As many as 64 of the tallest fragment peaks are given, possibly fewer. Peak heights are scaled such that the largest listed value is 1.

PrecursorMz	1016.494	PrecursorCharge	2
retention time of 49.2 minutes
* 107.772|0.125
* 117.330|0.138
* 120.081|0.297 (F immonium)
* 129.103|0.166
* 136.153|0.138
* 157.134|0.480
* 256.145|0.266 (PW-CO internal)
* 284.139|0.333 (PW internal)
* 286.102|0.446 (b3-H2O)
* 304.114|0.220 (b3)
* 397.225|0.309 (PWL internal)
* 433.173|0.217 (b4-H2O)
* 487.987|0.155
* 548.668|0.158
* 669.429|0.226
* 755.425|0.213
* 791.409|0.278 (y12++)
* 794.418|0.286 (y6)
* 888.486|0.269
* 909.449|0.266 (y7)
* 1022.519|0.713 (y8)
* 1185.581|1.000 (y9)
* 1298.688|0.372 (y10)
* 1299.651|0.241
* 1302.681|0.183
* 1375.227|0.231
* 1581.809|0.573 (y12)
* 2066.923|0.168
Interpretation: SDTFPWLYLDYNTLQR
Probability: 90%
Competing matches: nothing close
Calculated monoisotopic mass: 2030.9738 Da; Share of listed intensity explained: 66%; Cleavages seen: 7 of 15; From protein: Methyltransferase type 11 (Celly_2198, F0RFP4); Taxon: Cellulophaga lytica; Neutral mass: 2030.973 Da

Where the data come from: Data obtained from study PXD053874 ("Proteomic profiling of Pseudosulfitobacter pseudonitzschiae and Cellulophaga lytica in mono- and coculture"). Species listed for the study: Cellulophaga lytica and Pseudosulfitobacter pseudonitzschiae. Cells harvested from RMAR agar plates, lysed in SDS/DTT buffer by sonication, digested using protein aggregation capture on microparticles; nano-LC (nLC1000) Orbitrap Exploris 480 data-dependent MS/MS, label-free quantification with MaxQuant. Sample details: material: cells from agar colonies; medium: RMAR agar (1.2% agar). enzyme=trypsin. Instrument: Orbitrap Exploris 480 (fragmentation by HCD).